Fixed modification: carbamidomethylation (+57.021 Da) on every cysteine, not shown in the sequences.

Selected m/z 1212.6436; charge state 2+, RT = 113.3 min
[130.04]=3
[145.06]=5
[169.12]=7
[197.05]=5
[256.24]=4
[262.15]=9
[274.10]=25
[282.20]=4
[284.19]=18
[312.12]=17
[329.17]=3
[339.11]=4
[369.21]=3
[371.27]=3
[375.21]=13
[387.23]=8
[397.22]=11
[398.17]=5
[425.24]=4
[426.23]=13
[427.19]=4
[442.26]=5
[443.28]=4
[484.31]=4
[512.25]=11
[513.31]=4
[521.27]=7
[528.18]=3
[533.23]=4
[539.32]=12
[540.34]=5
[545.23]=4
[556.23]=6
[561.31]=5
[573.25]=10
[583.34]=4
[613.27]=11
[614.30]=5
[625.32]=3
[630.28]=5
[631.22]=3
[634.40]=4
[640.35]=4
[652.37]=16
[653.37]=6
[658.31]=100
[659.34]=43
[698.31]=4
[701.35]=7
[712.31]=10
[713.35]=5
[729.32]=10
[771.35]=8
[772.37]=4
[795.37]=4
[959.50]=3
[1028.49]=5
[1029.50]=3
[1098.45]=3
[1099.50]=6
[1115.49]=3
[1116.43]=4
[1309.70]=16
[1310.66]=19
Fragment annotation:
262.15 → y2 +DK
375.21 → y3 +I
561.31 → y4 +W
658.31 → y5 +P
771.35 → y6 +I
1028.49 → y9 +GSL
1099.50 → y10 +A
1309.70 → y12 +PL
145.06 → b2 +SG
274.10 → b3 +E
387.23 → b4 +L
484.31 → b5 +P
583.34 → b6 +V
698.31 → b7 +D
959.50 → b9 +NF
1115.49 → b11 +GV
130.04 → y1-NH3
640.35 → y5-H2O
369.21 → b4-H2O
795.37 → b8-NH3
1098.45 → b11-NH3
659.34 → y5 M+1
772.37 → y6 M+1
1029.50 → y9 M+1
Candidate: SGELPVDNFGVPLAGSLIPWIDK [almost certain]
PTMs: none | Backbone bonds with an ion: 15 of 22 | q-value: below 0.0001 | Measured neutral mass: 2423.273 Da | Residues the ladder does not order: S1-G2, N8-F9, G10-V11, P12-L13, G15-L17, D22-K23

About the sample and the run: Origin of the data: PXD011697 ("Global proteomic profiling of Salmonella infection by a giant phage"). Species: Salmonella phage SPN3US. Conditions of this sample: material: cells; medium: M9CA medium with glucose. The protease used was trypsin. The mass spectrometer used for acquisition was Orbitrap Fusion Lumos. Fragments were measured at unit resolution, so match them within 0.5 m/z.